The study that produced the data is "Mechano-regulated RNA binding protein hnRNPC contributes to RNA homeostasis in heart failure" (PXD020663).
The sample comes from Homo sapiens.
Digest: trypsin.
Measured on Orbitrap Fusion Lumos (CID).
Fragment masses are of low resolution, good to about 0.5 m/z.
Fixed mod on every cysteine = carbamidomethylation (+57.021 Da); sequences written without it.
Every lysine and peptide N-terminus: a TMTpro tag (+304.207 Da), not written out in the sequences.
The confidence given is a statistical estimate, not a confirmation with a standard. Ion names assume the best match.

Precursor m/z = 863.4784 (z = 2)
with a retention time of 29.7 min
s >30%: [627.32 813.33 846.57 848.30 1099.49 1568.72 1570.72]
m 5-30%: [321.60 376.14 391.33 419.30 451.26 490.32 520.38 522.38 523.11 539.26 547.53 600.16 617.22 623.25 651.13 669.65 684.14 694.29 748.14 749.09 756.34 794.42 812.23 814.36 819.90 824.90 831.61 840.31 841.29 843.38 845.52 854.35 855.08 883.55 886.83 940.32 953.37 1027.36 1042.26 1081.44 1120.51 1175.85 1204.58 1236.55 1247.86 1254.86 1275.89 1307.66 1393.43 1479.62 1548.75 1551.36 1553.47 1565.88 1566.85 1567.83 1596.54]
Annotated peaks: y1+ +K (451.26); y2+ +A (522.38); y4+ +SF (756.34); y5+ +S (843.38); y8+ +GQA (1099.49); y9+ +H (1236.55); y10+ +A (1307.66); b1+ +N (419.30); b2+ +A (490.32); b3+ +H (627.32); b4+ +G (684.14); b5+ +Q (812.23); b6+ +A (883.55); b9+ +SSF (1204.58); y3-H2O+ (651.13); y8-H2O+ (1081.44); b5-H2O+ (794.42); b7-NH3+ (953.37); a1+ (391.33); parent-H2O++ (854.35)
Possible sequences:
- NAHGQASSFAK [secure, 99%]
Monoisotopic mass: 1724.9455 Da
Backbone bonds with an ion: 9 of 10
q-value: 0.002
From protein: Myomesin-3 (MYOM3, Q5VTT5)
Position in protein: 234-244
Measured neutral mass: 1724.942 Da
Order not shown by the fragments: S8-F9